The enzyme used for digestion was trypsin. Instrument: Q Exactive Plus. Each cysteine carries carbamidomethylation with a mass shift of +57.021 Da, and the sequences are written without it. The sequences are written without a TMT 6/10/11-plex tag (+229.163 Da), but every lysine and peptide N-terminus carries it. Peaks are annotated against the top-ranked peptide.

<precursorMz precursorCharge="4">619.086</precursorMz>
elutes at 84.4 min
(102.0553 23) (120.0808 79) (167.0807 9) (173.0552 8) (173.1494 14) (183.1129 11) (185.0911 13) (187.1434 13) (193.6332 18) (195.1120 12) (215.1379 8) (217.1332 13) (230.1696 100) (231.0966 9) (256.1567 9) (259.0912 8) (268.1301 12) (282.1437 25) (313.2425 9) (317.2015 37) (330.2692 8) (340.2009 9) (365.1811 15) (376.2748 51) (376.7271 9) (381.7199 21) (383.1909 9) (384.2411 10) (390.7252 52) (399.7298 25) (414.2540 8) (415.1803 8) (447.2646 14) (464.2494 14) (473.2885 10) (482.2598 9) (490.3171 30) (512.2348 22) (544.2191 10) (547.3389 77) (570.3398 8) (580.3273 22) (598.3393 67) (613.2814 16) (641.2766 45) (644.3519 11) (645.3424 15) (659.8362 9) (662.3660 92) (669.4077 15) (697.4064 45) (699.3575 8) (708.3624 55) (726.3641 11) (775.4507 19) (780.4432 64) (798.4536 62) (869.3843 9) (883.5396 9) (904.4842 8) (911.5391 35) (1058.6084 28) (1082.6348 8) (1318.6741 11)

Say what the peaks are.
102.06 (imm. E), 120.08 (imm. F), 167.08 (int(PS-H2O)), 173.06 (int(N[Deamidated]G)), 185.09 (int(PS)), 187.14 (int(TL-CO)), 195.11 (int(PP)), 215.14 (int(TL)), 230.17 (cleaved tag), 231.10 (int(TE)), 259.09 (int(EE)), 282.14 (int(PPS)), 317.20 (b(1)), 376.27 (y(1)), 383.19 (int(PPST)), 414.25 (b(2)), 415.18 (int(PSTE)), 473.29 (y(2)-NH3), 482.26 (int(PPSVT)), 490.32 (y(2)), 512.23 (int(PPSTE)), 547.34 (y(3)), 570.34 (a(4)), 580.33 (b(4)-H2O), 598.34 (b(4)), 641.28 (int(PPSTEE)), 644.35 (y(4)-H2O), 645.34 (y(4)-NH3), 659.84 (y(10)++), 662.37 (y(4)), 669.41 (a(5)), 697.41 (b(5)), 699.36 (y(11)-H2O++), 708.36 (y(11)++), 775.45 (y(5)), 780.44 (b(6)-H2O), 798.45 (b(6)), 883.54 (a(7)), 904.48 (y(6)), 911.54 (b(7)), 1058.61 (b(8)), 1318.67 (y(10))

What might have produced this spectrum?
SPPSVTLFPPSTEELN[Deamidated]GNK
Confidence in the match: confident, 99%

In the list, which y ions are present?
y1, y2, y3, y4, y5, y6, y10 and y11.